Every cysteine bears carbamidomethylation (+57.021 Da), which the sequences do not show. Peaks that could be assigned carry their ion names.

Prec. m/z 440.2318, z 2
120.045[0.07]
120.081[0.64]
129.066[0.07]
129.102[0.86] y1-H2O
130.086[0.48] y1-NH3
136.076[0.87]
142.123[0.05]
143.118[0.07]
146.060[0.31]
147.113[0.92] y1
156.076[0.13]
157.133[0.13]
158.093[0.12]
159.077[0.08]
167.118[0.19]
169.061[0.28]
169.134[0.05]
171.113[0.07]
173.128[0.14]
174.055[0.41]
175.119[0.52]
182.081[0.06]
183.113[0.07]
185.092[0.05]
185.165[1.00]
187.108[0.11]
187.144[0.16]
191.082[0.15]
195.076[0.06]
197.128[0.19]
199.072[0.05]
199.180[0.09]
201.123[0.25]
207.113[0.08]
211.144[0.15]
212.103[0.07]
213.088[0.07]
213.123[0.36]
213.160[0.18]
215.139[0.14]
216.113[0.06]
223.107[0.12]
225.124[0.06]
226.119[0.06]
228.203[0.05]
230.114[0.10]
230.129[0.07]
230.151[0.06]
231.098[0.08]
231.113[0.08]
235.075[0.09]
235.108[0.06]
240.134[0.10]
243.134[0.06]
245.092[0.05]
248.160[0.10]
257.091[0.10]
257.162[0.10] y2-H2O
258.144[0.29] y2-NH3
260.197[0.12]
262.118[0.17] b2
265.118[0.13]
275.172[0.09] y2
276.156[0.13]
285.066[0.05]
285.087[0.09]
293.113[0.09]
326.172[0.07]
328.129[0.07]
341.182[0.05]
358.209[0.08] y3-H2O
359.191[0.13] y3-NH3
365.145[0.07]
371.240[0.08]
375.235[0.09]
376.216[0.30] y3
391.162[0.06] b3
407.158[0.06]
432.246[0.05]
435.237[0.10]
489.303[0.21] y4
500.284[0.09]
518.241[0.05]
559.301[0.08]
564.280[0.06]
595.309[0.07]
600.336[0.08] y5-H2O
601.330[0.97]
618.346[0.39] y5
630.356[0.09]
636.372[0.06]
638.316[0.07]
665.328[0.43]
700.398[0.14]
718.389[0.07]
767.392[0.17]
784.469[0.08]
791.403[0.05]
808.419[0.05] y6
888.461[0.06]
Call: AW[+3.9949]ELTQK
Estimated confidence: 0.90
Modifications: oxidation to kynurenine on W2
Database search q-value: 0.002
Source protein: Glycogen phosphorylase, liver form (PYGL, P06737)
Position in protein: 365-371
Species: Homo sapiens
Measured neutral mass: 878.449 Da
Residues the ladder does not order: none

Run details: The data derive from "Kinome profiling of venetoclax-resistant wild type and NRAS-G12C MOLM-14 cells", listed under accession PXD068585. The biological source of the sample is Homo sapiens. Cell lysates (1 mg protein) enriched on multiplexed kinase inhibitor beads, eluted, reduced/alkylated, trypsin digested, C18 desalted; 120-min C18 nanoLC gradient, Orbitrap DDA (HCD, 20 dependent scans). Sample conditions: strain: MOLM-14; material: cells; genotype: NRAS G12C; extract: multiplexed kinase inhibitor bead enrichment. Peptides were produced with trypsin as the protease. The measurements used Q Exactive HF as the mass spectrometer and HCD for fragmentation.